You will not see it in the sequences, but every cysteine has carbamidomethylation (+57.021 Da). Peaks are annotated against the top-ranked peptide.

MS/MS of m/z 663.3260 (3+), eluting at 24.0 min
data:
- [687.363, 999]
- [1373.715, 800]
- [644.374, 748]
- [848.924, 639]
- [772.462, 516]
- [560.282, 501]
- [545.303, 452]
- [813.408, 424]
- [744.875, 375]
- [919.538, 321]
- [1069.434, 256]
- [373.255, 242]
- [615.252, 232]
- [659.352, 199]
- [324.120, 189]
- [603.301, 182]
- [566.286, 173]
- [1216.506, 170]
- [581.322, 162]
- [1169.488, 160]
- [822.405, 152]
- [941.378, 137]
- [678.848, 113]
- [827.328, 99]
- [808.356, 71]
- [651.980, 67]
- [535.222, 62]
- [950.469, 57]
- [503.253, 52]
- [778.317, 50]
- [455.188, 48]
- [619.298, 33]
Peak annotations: 373.255 [y3 +VVR]; 545.303 [y5 +GD]; 644.374 [y6 +V]; 772.462 [y7 +K]; 919.538 [y8 +F]; 581.322 [y10++ +NQ]; 1373.715 [y12 +PD]; 687.363 [y12++]; 744.875 [y13++ +D]; 813.408 [y14++ +H]; 848.924 [y15++ +A]; 566.286 [y15+++]; 615.252 [b5]; 827.328 [b7 +PD]; 941.378 [b8 +N]; 1069.434 [b9 +Q]; 535.222 [b9++]; 1216.506 [b10 +F]; 808.356 [b14++]; 678.848 [y12-NH3++]; 455.188 [internal PDNQ]
Best candidate: YQAHDPDNQFKVGDVVR
Reliability: very strong
Modified residues: none
Calculated monoisotopic mass: 1986.9548 Da
Precursor mass error: +0.7 ppm
Cleavages seen: 11 of 16
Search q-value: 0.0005
Stretches of unproven order: Y1-Q2, P6-D7, G13-D14, V15-R17

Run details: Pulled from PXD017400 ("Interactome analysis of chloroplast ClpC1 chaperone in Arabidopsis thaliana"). This sample is of Arabidopsis thaliana origin. Sample conditions: material: rosette leaf, StrepTactin affinity eluate. Digested with trypsin. Tandem mass spectra were obtained on Q Exactive.